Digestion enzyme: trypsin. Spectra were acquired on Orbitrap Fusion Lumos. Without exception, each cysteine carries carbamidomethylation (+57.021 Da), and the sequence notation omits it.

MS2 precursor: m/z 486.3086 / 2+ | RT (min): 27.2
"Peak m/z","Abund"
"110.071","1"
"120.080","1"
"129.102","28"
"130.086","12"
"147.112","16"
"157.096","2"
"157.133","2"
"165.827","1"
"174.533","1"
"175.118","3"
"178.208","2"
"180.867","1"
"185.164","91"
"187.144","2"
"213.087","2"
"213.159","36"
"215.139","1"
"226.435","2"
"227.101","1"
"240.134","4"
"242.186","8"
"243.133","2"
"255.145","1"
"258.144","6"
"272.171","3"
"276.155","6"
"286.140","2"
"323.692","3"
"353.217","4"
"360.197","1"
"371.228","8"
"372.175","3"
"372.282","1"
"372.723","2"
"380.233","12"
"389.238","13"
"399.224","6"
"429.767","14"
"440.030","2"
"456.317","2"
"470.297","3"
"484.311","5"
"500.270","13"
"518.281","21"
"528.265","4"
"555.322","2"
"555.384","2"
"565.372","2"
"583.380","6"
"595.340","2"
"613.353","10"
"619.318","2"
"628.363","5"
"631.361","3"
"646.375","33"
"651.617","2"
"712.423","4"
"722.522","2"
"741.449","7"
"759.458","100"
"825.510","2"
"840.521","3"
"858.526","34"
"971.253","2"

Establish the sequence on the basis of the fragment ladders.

Precursor at m/z 486.3086 and 2+, hence neutral mass 970.603 Da.

y series (read from the C-terminus; start 19.018, water plus a proton):
y1 147.112: +128.094 = K
y2 276.155: +129.043 = E
y3 389.238: +113.083 = L/I
y4 518.281: +129.043 = E
y5 646.375: +128.094 = K
y6 759.458: +113.083 = L/I
y7 858.526: +99.068 = V
Last y -> MH+ (whole peptide): 113.08 = L/I

b series, reading in from the N-terminus, initial value a proton (1.007):
b2 213.159: +212.152 = a gap consistent with L/I + V
b ion 583.380: +370.221 = a gap, left open
b ion 825.510: +242.130 = a gap consistent with E + L/I, or K + N
Whole peptide (MH+, less water) minus the last b ion: 128.09 = K

Matched peptide: IVLKELEK. Calculated mass: 970.606 Da. The mass differences alone cannot distinguish L from I.

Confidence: confident
Peak identities: 129.102 y_1-H2O, 130.086 y_1-NH3, 147.112 y_1, 185.164 a_2, 213.159 b_2, 215.139 internal-EL-CO, 242.186 internal-LK, 243.133 internal-EL, 258.144 y_2-H2O, 276.155 y_2, 323.692 y_5++, 371.228 y_3-H2O, 372.175 internal-ELE, 380.233 y_6++, 389.238 y_3, 429.767 y_7++, 470.297 internal-VLKE, 484.311 internal-LKEL, 500.270 y_4-H2O, 518.281 y_4, 555.384 a_5, 565.372 b_5-H2O, 583.380 b_5, 628.363 y_5-H2O, 646.375 y_5, 741.449 y_6-H2O, 759.458 y_6, 825.510 b_7, 840.521 y_7-H2O, 858.526 y_7